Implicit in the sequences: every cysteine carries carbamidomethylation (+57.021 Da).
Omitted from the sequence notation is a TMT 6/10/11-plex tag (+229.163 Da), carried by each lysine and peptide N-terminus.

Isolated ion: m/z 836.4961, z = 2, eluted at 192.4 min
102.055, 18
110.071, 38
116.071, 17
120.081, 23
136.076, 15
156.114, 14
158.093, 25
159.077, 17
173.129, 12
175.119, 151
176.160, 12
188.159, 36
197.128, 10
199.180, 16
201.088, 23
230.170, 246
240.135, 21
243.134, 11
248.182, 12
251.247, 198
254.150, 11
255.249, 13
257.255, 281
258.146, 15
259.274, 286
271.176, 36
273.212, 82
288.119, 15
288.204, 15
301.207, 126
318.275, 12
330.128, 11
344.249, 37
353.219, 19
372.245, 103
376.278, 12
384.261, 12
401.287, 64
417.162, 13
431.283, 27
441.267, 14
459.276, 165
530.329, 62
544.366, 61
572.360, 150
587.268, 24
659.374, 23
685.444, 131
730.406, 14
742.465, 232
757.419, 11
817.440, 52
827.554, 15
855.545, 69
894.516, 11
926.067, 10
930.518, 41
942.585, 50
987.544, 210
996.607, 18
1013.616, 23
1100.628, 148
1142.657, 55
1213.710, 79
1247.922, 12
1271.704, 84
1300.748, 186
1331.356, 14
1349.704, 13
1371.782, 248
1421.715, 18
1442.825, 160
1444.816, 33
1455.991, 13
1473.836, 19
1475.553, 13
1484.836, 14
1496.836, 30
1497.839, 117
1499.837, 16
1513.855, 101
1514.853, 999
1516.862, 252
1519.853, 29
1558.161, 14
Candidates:
1. AASLLGLSAEELLR - 99%
Modified residues: only the fixed ones
Calculated mass: 1670.9770 Da
Precursor mass error: +0.4 ppm
Intensity explained: 52%
Bond coverage: 13 of 13
Source protein: Myosin XVIII (MGAL_10B019248, A0A8B6FHP7)
Position in protein: 712-725
Species: Mytilus galloprovincialis
Precursor neutral mass: 1670.978 Da
Order not fixed by the main ion series: none
Peak annotations: immonium E = 102.055, y1-NH3 = 158.093, internal AS = 159.077, y1 = 175.119, internal AE = 201.088, whole tag = 230.170, internal GLS-H2O = 240.135, internal EL = 243.134, internal GLS = 258.146, y2-NH3 = 271.176, a1 = 273.212, internal SAE = 288.119, y2 = 288.204, b1 = 301.207, internal AEE = 330.128, a2 = 344.249, b2 = 372.245, y3-NH3 = 384.261, y3 = 401.287, internal SAEE = 417.162, a3 = 431.283, b3-H2O = 441.267, b3 = 459.276, y4 = 530.329, a4 = 544.366, b4 = 572.360, y5 = 659.374, b5 = 685.444, y6 = 730.406, b6 = 742.465, y7 = 817.440, a7 = 827.554, b7 = 855.545, y8 = 930.518, b8 = 942.585, y9 = 987.544, b9 = 1013.616, y10 = 1100.628, b10 = 1142.657, y11 = 1213.710, b11 = 1271.704, y12 = 1300.748, y13 = 1371.782

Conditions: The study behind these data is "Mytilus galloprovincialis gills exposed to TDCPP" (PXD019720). The biological source of the sample is Mytilus galloprovincialis. The sample: run type: fraction series; material: gills; mixed conditions: control, solvent control (acetone) and TDCPP 10 µg/L at 7 and 28 days; extract: high pH reversed-phase peptide fraction; fraction: fraction 6. Peptides were produced with trypsin as the protease. MS instrument: LTQ Orbitrap Elite.